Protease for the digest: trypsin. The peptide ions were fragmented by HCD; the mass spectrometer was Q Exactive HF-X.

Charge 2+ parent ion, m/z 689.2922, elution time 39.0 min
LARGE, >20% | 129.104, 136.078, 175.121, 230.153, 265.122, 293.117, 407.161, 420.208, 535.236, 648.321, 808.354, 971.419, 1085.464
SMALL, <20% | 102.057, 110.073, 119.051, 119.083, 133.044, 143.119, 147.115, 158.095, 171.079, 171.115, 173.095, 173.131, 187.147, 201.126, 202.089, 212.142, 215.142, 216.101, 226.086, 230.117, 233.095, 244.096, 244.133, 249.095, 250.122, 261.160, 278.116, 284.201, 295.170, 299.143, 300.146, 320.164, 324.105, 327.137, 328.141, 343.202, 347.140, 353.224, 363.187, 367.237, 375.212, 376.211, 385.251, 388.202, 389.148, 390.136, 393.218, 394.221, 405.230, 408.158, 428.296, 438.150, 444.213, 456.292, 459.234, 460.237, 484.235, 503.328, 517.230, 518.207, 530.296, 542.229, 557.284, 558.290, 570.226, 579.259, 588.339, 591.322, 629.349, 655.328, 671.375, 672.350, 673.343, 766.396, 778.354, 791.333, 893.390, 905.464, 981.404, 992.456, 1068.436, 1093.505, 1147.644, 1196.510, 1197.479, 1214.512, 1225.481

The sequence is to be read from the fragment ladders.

The 2+ precursor at m/z 689.2922 corresponds to a neutral mass of 1376.570 Da.

y ladder from the C-terminus, baseline water + proton = 19.018:
y1 175.121: +156.103 = R
y3 363.187: +188.066 = a mass that would fit G + M, or S + T
y4 420.208: +57.021 = G
y5 535.236: +115.028 = tentatively D
y6 648.321: +113.085 = L/I
y7 808.354: +160.033 = C(+57.02)
y8 971.419: +163.065 = Y
y9 1085.464: +114.045 = N
y10 1214.512: +129.048 = E
From the end of the y ladder to the whole peptide (MH+): 163.07 = Y

b ions, from the N-terminus, starting at a proton (1.007):
b2 293.117: +292.110 = a mass that would fit E + Y
b3 407.161: +114.044 = N
b4 570.226: +163.065 = Y

Result: YENYC[+57.0215]L{115.028}G{188.066}R, incomplete where a mass is shown. Each L may be isoleucine.

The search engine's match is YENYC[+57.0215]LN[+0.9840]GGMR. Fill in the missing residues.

115.028 = N[+0.9840] (calculated 115.027)
188.066 = GM (calculated 188.062)
The peptide's calculated mass is 1376.549 Da.

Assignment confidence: almost certain, 99%
Peak annotations:
imm. Y	136.078
a2	265.122
y5	535.236
y7	808.354
y4	420.208
b2	293.117
y9	1085.464
y6	648.321
b3	407.161
y8	971.419
y1	175.121
internal NY-CO	250.122
internal NY	278.116
y9-NH3	1068.436
y10	1214.512
a4	542.229
b4	570.226
internal EN	244.096
internal NYC[+57.0215]	438.150
internal EN-CO	216.101
y3	363.187
internal YC[+57.0215]	324.105
y5-NH3	518.207
y10-NH3	1197.479
imm. C(cam)	133.044
b3-NH3	390.136
b3-H2O	389.148
internal EN-H2O	226.086
y7-NH3	791.333
imm. E	102.057
y1-NH3	158.095